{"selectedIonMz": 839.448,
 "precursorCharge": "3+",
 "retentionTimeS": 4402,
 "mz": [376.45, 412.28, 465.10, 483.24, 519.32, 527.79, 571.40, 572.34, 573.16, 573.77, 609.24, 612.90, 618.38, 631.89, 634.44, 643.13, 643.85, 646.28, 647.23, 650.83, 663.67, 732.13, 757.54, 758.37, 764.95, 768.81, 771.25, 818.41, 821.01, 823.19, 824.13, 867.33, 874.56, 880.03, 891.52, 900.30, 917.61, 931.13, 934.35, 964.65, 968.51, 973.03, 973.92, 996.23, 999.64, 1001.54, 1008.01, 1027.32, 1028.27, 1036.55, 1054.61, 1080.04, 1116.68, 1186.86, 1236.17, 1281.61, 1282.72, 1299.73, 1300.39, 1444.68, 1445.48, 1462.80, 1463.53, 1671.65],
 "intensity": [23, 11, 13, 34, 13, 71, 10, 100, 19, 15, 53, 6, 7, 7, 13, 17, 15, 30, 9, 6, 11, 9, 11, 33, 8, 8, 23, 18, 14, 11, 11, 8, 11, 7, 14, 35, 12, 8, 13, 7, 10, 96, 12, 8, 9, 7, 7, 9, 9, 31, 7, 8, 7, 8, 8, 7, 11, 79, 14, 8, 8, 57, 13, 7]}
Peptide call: DGTVLC[Carbamidomethyl]ELINALYPEGQAPVK[TMT6plex]
Confidence: 0.90
Mods: carbamidomethylation on C6 and a TMT 6/10/11-plex tag on K21 | Share of listed intensity explained: 55% | Cleavages seen: 6 of 20 | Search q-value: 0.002 | Taxon: Homo sapiens | Neutral mass: 2515.322 Da
Fragment assignments: 376.45 [y1]; 527.79 [y8++]; 572.34 [y3]; 573.16 [y3 isotope]; 609.24 [y9++]; 618.38 [a6]; 646.28 [b6]; 647.23 [b6 isotope]; 650.83 [b12++]; 732.13 [b13++]; 758.37 [y12++]; 973.03 [b18++]; 1001.54 [b9]; 1036.55 [y8-H2O]; 1054.61 [y8]; 1281.61 [b12-H2O]; 1299.73 [b12]; 1444.68 [b13-H2O]; 1462.80 [b13]

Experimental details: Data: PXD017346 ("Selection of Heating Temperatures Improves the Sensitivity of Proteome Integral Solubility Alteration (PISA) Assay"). The sample was taken from Homo sapiens. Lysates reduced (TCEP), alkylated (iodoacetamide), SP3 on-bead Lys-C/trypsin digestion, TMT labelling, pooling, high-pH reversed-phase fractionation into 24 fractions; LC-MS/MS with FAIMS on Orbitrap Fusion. Sample details: material: cell line lysate. Digest: trypsin. Instrument: Orbitrap Fusion; fragmentation: CID. Fragments were measured at unit resolution, so match them within 0.5 m/z.